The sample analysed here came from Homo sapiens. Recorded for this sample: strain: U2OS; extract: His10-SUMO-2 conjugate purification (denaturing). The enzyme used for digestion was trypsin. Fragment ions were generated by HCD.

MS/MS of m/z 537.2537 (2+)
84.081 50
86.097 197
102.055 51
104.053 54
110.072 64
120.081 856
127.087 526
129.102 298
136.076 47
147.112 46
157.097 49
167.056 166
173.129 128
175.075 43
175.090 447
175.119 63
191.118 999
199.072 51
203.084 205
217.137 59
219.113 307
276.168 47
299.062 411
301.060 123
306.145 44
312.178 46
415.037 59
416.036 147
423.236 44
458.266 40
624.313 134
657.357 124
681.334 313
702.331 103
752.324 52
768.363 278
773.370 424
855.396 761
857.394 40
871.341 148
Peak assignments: 120.081 F immonium, 175.119 y1, 191.118 a2, 219.113 b2, 276.168 y2, 306.145 b3, 423.236 y3, 624.313 y5, 681.334 y6, 768.363 y7, 855.396 y8
Assignment: AFSSGSNFTR (prob. 99%)
Molecular formula: C46H68N14O16
Cleavages seen: 7 of 9
From protein: Zinc finger protein 566 (ZNF566, Q969W8)
Position in protein: 263-272
Neutral mass: 1072.493 Da
Order not shown by the fragments: A1-F2, S6-N7